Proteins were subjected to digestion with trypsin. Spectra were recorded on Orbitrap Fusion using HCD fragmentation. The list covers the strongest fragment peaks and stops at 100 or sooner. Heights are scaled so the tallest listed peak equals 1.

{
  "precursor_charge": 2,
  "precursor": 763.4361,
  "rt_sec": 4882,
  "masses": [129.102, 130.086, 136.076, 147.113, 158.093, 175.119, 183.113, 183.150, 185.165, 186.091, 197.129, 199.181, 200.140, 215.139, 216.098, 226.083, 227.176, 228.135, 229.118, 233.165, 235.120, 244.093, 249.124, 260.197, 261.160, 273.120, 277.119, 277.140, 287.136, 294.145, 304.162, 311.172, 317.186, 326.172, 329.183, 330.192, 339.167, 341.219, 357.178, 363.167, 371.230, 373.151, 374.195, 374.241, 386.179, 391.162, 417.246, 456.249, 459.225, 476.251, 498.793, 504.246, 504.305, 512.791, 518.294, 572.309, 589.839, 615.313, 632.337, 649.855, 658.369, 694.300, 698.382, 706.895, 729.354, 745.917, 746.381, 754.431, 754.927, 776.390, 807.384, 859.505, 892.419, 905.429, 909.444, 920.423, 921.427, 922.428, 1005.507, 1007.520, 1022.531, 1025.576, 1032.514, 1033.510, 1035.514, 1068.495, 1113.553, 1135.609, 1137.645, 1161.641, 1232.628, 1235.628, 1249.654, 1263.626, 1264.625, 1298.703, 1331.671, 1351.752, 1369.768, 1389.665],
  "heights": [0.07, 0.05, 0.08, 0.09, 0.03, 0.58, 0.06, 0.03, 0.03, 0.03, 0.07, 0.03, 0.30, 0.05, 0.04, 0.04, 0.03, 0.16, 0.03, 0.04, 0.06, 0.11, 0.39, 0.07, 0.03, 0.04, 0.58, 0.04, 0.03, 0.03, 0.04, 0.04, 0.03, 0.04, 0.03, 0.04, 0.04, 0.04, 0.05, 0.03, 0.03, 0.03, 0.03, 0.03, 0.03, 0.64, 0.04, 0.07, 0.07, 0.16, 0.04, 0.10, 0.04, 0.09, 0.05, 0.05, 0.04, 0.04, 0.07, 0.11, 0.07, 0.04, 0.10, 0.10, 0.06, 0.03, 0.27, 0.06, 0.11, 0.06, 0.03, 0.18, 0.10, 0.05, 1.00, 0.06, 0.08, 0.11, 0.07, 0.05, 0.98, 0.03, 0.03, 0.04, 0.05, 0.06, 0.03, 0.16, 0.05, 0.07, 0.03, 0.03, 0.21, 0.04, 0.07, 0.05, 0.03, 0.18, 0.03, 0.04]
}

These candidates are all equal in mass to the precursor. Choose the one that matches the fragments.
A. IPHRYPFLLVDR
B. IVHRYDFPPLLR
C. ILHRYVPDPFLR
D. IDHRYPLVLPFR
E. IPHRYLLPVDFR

A, that is, IPHRYPFLLVDR.

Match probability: 99%
Peak annotations: 136.076 [imm. Y], 158.093 [y1-NH3], 175.119 [y1], 183.150 [a2], 273.120 [y2-NH3], 330.192 [b3-H2O], 456.249 [b7^2], 504.305 [b4], 512.791 [b8^2], 589.839 [y9^2], 649.855 [y10-NH3^2], 658.369 [y10^2], 698.382 [y11-NH3^2], 706.895 [y11^2], 754.431 [prec-H2O^2], 754.927 [prec-NH3^2], 859.505 [y7], 1161.641 [y9-NH3], 1298.703 [y10-NH3], 1351.752 [b11]
Probable co-eluting peptide: FENIIYNNTLER, charge 2, m/z 763.39; its peaks: 277.119 [b2], 304.162 [y2], 391.162 [b3], 417.246 [y3], 504.246 [b4], 518.294 [y4], 632.337 [y5], 746.381 [y6], 909.444 [y7], 1022.531 [y8], 1135.609 [y9], 1249.654 [y10]